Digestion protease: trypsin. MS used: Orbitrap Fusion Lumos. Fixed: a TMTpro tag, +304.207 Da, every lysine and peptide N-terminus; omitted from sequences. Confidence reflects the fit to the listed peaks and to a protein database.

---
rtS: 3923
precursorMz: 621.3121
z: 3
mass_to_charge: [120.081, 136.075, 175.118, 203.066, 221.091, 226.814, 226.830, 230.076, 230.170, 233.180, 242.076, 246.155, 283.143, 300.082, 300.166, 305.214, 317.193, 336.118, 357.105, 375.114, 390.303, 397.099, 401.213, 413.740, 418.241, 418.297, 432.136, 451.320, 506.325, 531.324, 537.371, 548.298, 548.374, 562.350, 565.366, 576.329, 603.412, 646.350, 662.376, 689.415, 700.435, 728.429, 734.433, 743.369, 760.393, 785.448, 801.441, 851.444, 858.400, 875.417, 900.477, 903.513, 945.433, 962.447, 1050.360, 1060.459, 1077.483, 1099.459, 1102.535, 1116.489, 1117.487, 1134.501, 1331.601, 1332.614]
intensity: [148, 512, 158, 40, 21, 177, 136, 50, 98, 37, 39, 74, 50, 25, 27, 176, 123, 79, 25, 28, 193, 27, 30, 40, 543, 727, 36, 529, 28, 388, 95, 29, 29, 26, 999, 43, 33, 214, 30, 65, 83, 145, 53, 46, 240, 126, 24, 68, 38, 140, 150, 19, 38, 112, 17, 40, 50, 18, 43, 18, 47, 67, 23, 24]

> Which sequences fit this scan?
IFYGDSDNDITAAR
Confidence: 0.99

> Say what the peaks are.
175.118 (y1), 246.155 (y2), 317.193 (y3), 418.241 (y4), 531.324 (y5), 646.350 (y6), 760.393 (y7), 875.417 (y8), 962.447 (y9), 1077.483 (y10), 1134.501 (y11), 418.297 (b1), 565.366 (b2), 728.429 (b3), 785.448 (b4), 900.477 (b5), 1102.535 (b7), 1331.601 (b9), 300.166 (y3-NH3), 401.213 (y4-NH3), 743.369 (y7-NH3), 858.400 (y8-NH3), 945.433 (y9-NH3), 1060.459 (y10-NH3), 1116.489 (y11-H2O), 390.303 (a1), 537.371 (a2), 700.435 (a3), 203.066 (int. DS), 221.091 (int. YG), 230.076 (int. DN), 336.118 (int. YGD), 375.114 (int. GDSD), 432.136 (int. DSDN), 120.081 (imm(F)), 136.075 (imm(Y)), 305.214 (tag ion), 1332.614 (b9 M+1)

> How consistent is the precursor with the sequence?
With a calculated m/z of 621.3132, the error comes to -1.8 ppm.